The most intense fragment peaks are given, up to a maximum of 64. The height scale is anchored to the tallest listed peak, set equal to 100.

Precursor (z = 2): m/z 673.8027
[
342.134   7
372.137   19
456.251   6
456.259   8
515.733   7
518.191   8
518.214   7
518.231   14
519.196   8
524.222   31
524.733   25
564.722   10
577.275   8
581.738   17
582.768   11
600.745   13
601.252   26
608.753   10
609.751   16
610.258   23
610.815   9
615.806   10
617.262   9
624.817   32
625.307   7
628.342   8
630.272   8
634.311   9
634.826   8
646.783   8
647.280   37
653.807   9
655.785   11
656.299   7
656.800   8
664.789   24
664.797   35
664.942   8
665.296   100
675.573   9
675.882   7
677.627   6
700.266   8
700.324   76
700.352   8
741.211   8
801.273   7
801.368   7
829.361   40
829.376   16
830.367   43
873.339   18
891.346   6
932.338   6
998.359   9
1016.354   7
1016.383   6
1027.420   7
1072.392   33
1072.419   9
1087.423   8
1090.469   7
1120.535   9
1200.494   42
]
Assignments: 518.23 = y3 +Y(ph)KK; 647.28 = y4 +E; 891.35 = y6 +ED; 524.22 = y7++ +R; 581.74 = y8++ +D; 617.26 = y9++ +A; 456.26 = b4; 700.32 = b6 +ED; 829.38 = b7 +E; 1072.39 = b8 +Y(ph); 1200.49 = b9 +K; 600.75 = b9++; 873.34 = y6-H2O; 608.75 = y9-NH3++; 801.37 = a7; 624.82 = parent-H3PO4++; 664.80 = parent-H2O++; 665.30 = parent-NH3++
Proposed peptide: IADREDEY(ph)KK (prob. 99%)
PTMs: phosphorylation on Y8; Molecular formula: C54H88N15O23P; Share of listed intensity explained: 49%; Protein match: Splicing factor 3B subunit 1 (SF3B1, O75533); Position in protein: 112-121; Taxon: Homo sapiens; Precursor neutral mass: 1345.591 Da; Stretches of unproven order: E5-D6

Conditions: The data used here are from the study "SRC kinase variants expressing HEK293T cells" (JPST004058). The sample was prepared from Homo sapiens. Lysate digested with EasyPep Mini kit; phosphopeptides enriched with High-Select TiO2 kit; LC-MS/MS. Experimental condition: strain: HEK293T; material: cell lysate; extract: TiO2 phosphopeptide enrichment. Proteins were cut into peptides with trypsin.